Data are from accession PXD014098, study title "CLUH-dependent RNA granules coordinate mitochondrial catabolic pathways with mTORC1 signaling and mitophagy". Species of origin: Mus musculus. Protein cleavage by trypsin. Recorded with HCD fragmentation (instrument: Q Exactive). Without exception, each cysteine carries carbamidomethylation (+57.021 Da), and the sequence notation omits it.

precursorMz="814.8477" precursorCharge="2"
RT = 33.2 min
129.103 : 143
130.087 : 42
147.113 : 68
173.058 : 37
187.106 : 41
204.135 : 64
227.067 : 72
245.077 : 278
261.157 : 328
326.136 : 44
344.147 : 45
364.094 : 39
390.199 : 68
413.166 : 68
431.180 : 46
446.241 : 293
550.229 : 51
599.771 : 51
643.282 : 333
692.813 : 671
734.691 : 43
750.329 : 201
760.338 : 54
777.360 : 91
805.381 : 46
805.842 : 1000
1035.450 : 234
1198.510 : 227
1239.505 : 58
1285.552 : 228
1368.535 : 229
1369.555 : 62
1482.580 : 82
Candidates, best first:
* EDVSYEERACEGGK [99%]
PTMs: only the fixed ones
Formula: C65H101N19O28S
Theoretical neutral mass: 1627.6784 Da
Precursor mass error: +1.5 ppm
Share of listed intensity explained: 90%
Bond coverage: 11 of 13
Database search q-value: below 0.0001
Source protein: Heme-binding protein 1 (Hebp1, Q9R257)
Organism: Mus musculus
Measured neutral mass: 1627.681 Da
Stretches of unproven order: R8-A9
Labelled peaks: 129.103 -> y1-H2O, 130.087 -> y1-NH3, 147.113 -> y1, 187.106 -> y2-NH3, 204.135 -> y2, 227.067 -> b2-H2O, 245.077 -> b2, 261.157 -> y3, 326.136 -> b3-H2O, 344.147 -> b3, 390.199 -> y4, 413.166 -> b4-H2O, 431.180 -> b4, 550.229 -> y5, 599.771 -> y10++, 643.282 -> y11++, 692.813 -> y12++, 750.329 -> y13++, 760.338 -> y7-NH3, 777.360 -> y7, 805.842 -> parent-H2O++, 1035.450 -> y9, 1198.510 -> y10, 1239.505 -> b10, 1285.552 -> y11, 1368.535 -> b11, 1482.580 -> b13